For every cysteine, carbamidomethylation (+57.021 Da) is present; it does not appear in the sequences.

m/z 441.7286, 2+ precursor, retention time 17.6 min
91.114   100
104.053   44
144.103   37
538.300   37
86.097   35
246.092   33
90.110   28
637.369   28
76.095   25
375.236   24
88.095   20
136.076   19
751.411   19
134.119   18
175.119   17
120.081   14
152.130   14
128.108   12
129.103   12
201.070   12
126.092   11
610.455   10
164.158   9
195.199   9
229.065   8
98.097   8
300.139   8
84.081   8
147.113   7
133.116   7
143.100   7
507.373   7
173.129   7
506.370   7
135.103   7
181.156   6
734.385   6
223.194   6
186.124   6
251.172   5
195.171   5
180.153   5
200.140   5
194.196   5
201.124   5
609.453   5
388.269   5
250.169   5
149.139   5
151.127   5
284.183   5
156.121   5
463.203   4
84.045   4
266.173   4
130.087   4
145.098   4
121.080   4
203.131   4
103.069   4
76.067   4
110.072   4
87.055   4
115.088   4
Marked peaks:
175.119 y1
375.236 y3
538.300 y4
637.369 y5
751.411 y6
246.092 b2
734.385 y6-NH3
229.065 b2-NH3
87.055 imm N
104.053 imm M
136.076 imm Y
Possible peptides:
#1 MNVYTVR: very strong
Modifications: none
Calculated mass: 881.4429 Da
Precursor error: -0.3 ppm
Intensity explained: 30%
Backbone bonds with an ion: 5 of 6
Neutral mass: 881.443 Da

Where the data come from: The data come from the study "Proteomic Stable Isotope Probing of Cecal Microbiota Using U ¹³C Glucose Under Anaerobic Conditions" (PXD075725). Sample details: organism: mouse cecal microbiota; treatment: 100% U-13C glucose labelling; medium: deoxygenated M9 medium with 0.3 g/L sodium thioglycolate; setting: anaerobic incubation. Enzymatic digestion was performed using trypsin. Mass spectrometer: Orbitrap Fusion Lumos. Fragmentation method: HCD.